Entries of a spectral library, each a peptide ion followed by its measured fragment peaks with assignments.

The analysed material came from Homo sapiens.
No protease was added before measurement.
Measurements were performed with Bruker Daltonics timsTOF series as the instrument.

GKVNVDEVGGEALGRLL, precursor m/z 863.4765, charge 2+
(470.302,12);
(481.268,11) = b5-NH3;
(571.387,11) = y5;
(642.421,13) = y6;
(828.487,12) = y8;
(841.437,11) = b8;
(854.473,16) = prec-H2O²⁺;
(885.513,40) = y9;
(984.562,20) = y10;
(1113.623,18) = y11;
(1228.652,30) = y12;
(1303.605,14);
(1441.757,17) = y14;
(1567.792,13);
(1594.858,23) = b16;
(1708.922,48);
(1725.940,999) = prec;
(1728.953,13);
(1796.909,14)
Match confidence: near certain

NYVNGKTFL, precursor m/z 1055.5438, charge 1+
(250.115,67) = a2;
(271.124,60);
(278.112,51) = b2;
(282.141,66);
(300.162,72) = internal-NGK;
(366.175,47);
(377.176,95) = b3;
(382.202,86);
(399.228,66) = internal-VNGK;
(401.210,68) = internal-NGKT;
(434.239,56) = internal-GKTF;
(491.223,72) = b4;
(497.247,46);
(500.267,54);
(508.306,195) = y4;
(523.206,45);
(526.248,57);
(530.260,91);
(536.244,47);
(545.198,42);
(548.249,232) = b5;
(565.326,247) = y5;
(572.271,119);
(584.212,44);
(584.300,74);
(600.261,68);
(616.302,80);
(625.247,54);
(628.250,50);
(642.277,51);
(644.328,112);
(658.330,111) = b6-H2O;
(659.311,207) = b6-NH3;
(661.358,57) = y6-H2O;
(676.335,325) = b6;
(677.315,48);
(679.373,490) = y6;
(694.317,44);
(716.329,72);
(723.354,50);
(732.357,81);
(741.361,123);
(743.334,46);
(759.366,132) = b7-H2O;
(760.383,322) = b7-NH3;
(777.384,999) = b7;
(778.399,197) = b7 M+1;
(821.369,50);
(857.414,50);
(876.467,45);
(880.444,49);
(896.459,113) = a8;
(905.428,48);
(906.443,280) = b8-H2O;
(924.457,153) = b8;
(925.458,375);
(941.493,68) = y8;
(952.480,47);
(976.502,45);
(992.510,81);
(1020.503,50);
(1036.485,46);
(1037.529,561) = prec-H2O;
(1038.404,69)
Match confidence: near certain

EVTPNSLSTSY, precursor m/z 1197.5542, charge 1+
(382.180,49);
(478.219,42);
(523.244,99) = b5-H2O;
(529.233,40);
(534.258,38);
(541.256,110) = b5;
(554.220,78);
(575.259,39);
(582.283,86);
(592.269,67);
(594.259,42);
(610.280,154) = b6-H2O;
(621.283,41);
(628.285,57) = b6;
(634.201,54);
(640.305,46);
(651.289,75);
(670.319,39);
(687.286,53);
(690.311,39);
(705.358,115);
(713.384,137) = a7;
(723.359,294) = b7-H2O;
(728.354,40);
(741.375,548) = b7;
(770.353,177);
(786.257,41);
(788.356,57);
(792.378,102);
(810.389,140) = b8-H2O;
(828.402,290) = b8;
(832.370,128);
(848.353,64);
(850.292,95);
(851.375,72) = y8-NH3;
(868.400,999) = y8;
(875.406,80);
(878.462,44);
(887.521,68);
(911.434,142) = b9-H2O;
(917.348,40);
(929.452,107) = b9;
(931.425,56);
(933.438,122);
(951.412,88);
(969.449,461) = y9;
(979.352,39);
(981.465,87);
(983.575,45);
(997.467,65);
(999.469,150) = b10-NH3;
(1016.486,261) = b10;
(1018.497,107);
(1051.407,46);
(1055.548,43);
(1109.412,57);
(1117.568,278);
(1118.476,985);
(1153.497,66);
(1161.532,169);
(1179.410,40);
(1179.553,84) = prec-H2O;
(1180.491,178);
(1199.439,45)
Match confidence: near certain

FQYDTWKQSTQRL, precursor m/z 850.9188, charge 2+
(604.332,12) = y5;
(732.396,18) = y6;
(824.370,14);
(860.491,38) = y7;
(1046.562,28) = y8;
(1147.617,23) = y9;
(1262.640,21) = y10;
(1425.704,63) = y11;
(1553.760,12) = y12;
(1588.744,32);
(1682.797,29);
(1683.821,11);
(1700.443,17);
(1700.827,999) = prec;
(1707.904,11)
Match confidence: near certain

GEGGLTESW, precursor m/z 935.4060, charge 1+
(274.110,69);
(292.125,202) = y2;
(311.165,76);
(318.124,70) = internal-TES;
(329.178,112) = internal-GGLT;
(367.128,67);
(369.174,101);
(384.144,109);
(386.195,262) = a5;
(396.182,91) = b5-H2O;
(403.155,109) = y3-H2O;
(412.154,181);
(414.192,195) = b5;
(421.162,127) = y3;
(423.184,79);
(431.206,85) = internal-LTES;
(440.209,217);
(458.218,163);
(469.233,130);
(470.218,178);
(479.220,76);
(480.213,247);
(487.244,398) = a6;
(488.234,120);
(495.179,88);
(497.228,513) = b6-H2O;
(499.199,126);
(504.200,367) = y4-H2O;
(509.228,95);
(513.188,203);
(515.239,585) = b6;
(522.213,426) = y4;
(525.226,79);
(527.241,162);
(531.197,105);
(543.234,69);
(545.254,208);
(572.260,126);
(581.230,116);
(584.254,109);
(591.239,79);
(598.278,191);
(600.240,317);
(602.263,85);
(608.261,358);
(616.285,381) = a7;
(626.272,966) = b7-H2O;
(635.300,102) = y5;
(644.282,999) = b7;
(656.285,107);
(668.279,102);
(677.279,87);
(685.312,183);
(692.318,80) = y6;
(695.295,411);
(703.324,189) = a8;
(713.305,957) = b8-H2O;
(731.315,994) = b8;
(749.341,370) = y7;
(872.373,93);
(881.366,77);
(889.388,79);
(899.389,196);
(917.397,657) = prec-H2O
Match confidence: near certain